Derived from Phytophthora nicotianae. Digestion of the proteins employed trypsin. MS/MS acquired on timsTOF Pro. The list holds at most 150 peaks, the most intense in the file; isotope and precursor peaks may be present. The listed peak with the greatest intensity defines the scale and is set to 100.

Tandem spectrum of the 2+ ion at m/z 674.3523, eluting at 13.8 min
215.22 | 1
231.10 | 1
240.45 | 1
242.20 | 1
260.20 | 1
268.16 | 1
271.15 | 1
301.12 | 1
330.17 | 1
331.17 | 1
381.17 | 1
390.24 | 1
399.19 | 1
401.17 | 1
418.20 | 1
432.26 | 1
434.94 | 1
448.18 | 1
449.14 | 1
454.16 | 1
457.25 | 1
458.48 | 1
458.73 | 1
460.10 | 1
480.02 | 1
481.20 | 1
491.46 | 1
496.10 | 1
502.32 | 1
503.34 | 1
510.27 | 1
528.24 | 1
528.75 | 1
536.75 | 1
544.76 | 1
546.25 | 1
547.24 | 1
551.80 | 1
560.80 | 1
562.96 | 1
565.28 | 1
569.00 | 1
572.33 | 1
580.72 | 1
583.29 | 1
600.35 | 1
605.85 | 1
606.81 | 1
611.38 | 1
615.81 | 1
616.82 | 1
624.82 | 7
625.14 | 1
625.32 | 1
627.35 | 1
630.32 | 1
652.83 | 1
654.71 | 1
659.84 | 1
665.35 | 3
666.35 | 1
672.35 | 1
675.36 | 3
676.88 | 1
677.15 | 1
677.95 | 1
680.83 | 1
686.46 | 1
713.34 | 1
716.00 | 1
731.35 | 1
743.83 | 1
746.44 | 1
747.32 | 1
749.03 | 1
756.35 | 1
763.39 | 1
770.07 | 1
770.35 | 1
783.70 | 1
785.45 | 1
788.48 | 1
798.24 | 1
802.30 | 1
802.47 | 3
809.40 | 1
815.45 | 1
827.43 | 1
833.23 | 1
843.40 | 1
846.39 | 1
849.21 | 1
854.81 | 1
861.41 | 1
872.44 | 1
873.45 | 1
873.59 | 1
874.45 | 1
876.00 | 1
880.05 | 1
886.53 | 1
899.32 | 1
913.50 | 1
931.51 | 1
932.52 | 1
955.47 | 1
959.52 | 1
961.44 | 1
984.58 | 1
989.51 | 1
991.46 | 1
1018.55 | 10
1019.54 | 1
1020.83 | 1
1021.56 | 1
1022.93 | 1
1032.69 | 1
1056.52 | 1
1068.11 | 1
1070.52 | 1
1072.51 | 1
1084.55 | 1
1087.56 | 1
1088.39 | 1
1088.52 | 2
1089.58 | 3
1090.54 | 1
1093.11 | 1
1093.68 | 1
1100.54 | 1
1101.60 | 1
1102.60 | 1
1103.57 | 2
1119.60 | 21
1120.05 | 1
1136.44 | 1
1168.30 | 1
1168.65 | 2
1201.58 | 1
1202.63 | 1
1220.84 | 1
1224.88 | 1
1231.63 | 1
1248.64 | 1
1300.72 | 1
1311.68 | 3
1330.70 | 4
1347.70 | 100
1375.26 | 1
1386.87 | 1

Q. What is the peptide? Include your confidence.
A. VETSEGDKLEIK (confident, 99%)

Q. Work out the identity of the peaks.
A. 260.20 [y2+], 502.32 [y4+], 802.47 [y7+], 931.51 [y8+], 1018.55 [y9+], 1119.60 [y10+], 1248.64 [y11+], 624.82 [y11++], 330.17 [b3+], 546.25 [b5+], 846.39 [b8+], 1088.52 [b10+], 544.76 [b10++], 1201.58 [b11+], 785.45 [y7-NH3+], 913.50 [y8-H2O+], 1101.60 [y10-H2O+], 551.80 [y10-NH3++], 1231.63 [y11-NH3+], 615.81 [y11-H2O++], 399.19 [b4-H2O+], 528.24 [b5-H2O+], 1070.52 [b10-H2O+], 665.35 [precursor-H2O++], 1347.70 [precursor+], 625.32 [y11++ iso1], 932.52 [y8+ iso1], 1102.60 [y10-H2O+ iso1]

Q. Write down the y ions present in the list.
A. y2, y4, y7, y8, y9, y10 and y11.

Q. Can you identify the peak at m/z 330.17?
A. The ion at m/z 330.17 is b3+, corresponding to the first 3 residues (VET), charge 1+.

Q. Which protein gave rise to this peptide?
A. EF-hand domain-containing protein (AM587_10015771, A0A0W8DWC5), residues 464 to 475; number of other genes with the same peptide: 2.

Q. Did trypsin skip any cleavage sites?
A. The enzyme failed to cut after K8, giving a count of 1.